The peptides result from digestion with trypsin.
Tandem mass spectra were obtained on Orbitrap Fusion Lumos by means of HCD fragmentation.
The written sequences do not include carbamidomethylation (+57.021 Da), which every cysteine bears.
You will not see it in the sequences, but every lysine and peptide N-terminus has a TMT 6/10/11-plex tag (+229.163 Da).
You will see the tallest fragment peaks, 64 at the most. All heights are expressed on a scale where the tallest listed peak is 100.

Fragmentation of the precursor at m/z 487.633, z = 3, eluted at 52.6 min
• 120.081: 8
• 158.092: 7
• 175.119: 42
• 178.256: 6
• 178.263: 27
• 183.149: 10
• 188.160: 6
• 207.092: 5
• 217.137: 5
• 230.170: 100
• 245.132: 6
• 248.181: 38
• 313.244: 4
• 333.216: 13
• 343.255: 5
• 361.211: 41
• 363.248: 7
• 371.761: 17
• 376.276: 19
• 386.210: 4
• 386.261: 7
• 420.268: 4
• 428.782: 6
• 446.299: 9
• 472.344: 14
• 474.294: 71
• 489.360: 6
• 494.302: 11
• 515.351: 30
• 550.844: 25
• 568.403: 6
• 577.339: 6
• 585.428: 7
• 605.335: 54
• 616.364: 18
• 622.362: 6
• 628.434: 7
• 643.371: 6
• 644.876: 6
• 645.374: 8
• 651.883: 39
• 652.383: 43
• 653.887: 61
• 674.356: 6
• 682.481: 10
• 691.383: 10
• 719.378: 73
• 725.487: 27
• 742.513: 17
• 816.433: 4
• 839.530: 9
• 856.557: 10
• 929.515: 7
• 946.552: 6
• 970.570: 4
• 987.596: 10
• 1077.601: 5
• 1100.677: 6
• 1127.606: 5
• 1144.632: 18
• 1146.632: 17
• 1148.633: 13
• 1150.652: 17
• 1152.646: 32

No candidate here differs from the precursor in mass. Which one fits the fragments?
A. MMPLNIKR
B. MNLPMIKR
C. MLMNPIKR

(C)
For the b and y ions, the match counts are 6 for A, 6 for B and 15 for C.

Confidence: firm
Marked peaks: [(158.092, "y1-NH3"), (175.119, "y1"), (217.137, "LM-CO internal"), (230.170, "intact tag"), (245.132, "LM internal"), (333.216, "a1"), (361.211, "b1"), (363.248, "y4-NH3^2"), (371.761, "y4^2"), (420.268, "y5-NH3^2"), (428.782, "y5^2"), (446.299, "a2"), (474.294, "b2"), (494.302, "y6^2"), (515.351, "y2-NH3"), (550.844, "y7^2"), (568.403, "PIK internal"), (577.339, "a3"), (605.335, "b3"), (628.434, "y3-NH3"), (691.383, "a4"), (719.378, "b4"), (725.487, "y4-NH3"), (742.513, "y4"), (816.433, "b5"), (839.530, "y5-NH3"), (856.557, "y5"), (929.515, "b6"), (970.570, "y6-NH3"), (987.596, "y6"), (1100.677, "y7")]